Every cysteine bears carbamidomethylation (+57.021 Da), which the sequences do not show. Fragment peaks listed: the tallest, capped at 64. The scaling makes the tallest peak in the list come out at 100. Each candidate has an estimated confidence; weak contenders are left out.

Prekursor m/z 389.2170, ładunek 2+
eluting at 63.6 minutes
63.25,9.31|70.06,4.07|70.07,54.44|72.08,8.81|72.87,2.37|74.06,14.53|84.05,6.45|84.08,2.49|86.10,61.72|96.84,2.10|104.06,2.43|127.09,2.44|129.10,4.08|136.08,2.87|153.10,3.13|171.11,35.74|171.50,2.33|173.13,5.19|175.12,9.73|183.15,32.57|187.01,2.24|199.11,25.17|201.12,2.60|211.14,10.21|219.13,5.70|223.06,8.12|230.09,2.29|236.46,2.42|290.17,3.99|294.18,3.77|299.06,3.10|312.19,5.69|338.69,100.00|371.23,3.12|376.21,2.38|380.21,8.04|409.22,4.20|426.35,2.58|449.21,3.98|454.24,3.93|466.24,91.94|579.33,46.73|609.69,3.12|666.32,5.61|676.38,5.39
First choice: TPIGSFR (0.75) or another sequence or form (0.25)
Peak assignments: y1 +R 175.12, y3 +SF 409.22, y4 +G 466.24, y5 +I 579.33, y5++ 290.17, y6 +P 676.38, y6++ 338.69, b2 +TP 199.11, b3 +I 312.19, y4-NH3 449.21, b3-H2O 294.18, a1 74.06, a2 171.11, precursor-H2O++ 380.21, internal-PI-CO 183.15, internal-PI 211.14, imm P 70.07, imm L/I 86.10

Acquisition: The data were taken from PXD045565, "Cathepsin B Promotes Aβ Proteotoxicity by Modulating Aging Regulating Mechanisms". Species of origin: Caenorhabditis elegans. Sample conditions: material: whole worm protein extract; extract: anti-Cy5 immunoprecipitation of probe-labelled proteins, gel band 20-70 kDa. Cleavage enzyme: trypsin. Fragmentation was carried out by HCD, with Q Exactive as the instrument.